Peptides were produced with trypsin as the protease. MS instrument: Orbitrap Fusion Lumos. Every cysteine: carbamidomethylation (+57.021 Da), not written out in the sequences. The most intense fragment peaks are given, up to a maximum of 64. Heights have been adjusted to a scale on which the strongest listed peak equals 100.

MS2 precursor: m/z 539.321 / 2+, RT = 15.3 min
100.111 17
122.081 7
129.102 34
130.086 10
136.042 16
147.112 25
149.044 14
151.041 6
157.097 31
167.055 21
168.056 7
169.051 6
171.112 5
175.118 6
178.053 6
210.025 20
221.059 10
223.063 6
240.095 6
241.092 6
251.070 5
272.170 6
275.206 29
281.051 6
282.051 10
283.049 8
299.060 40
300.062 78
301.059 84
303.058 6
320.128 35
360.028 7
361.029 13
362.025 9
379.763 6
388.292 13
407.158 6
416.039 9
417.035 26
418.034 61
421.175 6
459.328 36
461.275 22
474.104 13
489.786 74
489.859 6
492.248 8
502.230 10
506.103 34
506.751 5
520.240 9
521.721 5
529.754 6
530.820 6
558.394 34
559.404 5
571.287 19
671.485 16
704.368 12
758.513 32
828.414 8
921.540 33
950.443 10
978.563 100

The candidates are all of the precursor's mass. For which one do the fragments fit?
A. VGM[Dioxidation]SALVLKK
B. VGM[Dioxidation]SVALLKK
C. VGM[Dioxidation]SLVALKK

Candidate C. Compare the matched b and y ions: 13 for A, 13 for B and 16 for C.

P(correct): 90%
Matched peaks: 978.563: y9, 489.786: y9^2+, 459.328: y4, 320.128: b3, 129.102: a2, 558.394: y5, 921.540: y8, 758.513: y7, 157.097: b2, 275.206: y2, 147.112: y1, 461.275: y8^2+, 671.485: y6, 388.292: y3, 130.086: y1-NH3, 221.059: int. GM[Dioxidation], 502.230: b5-H2O, 520.240: b5, 492.248: a5, 407.158: b4, 421.175: int. GM[Dioxidation]SL, 379.763: y7^2+, 171.112: int. VA, 251.070: int. M[Dioxidation]S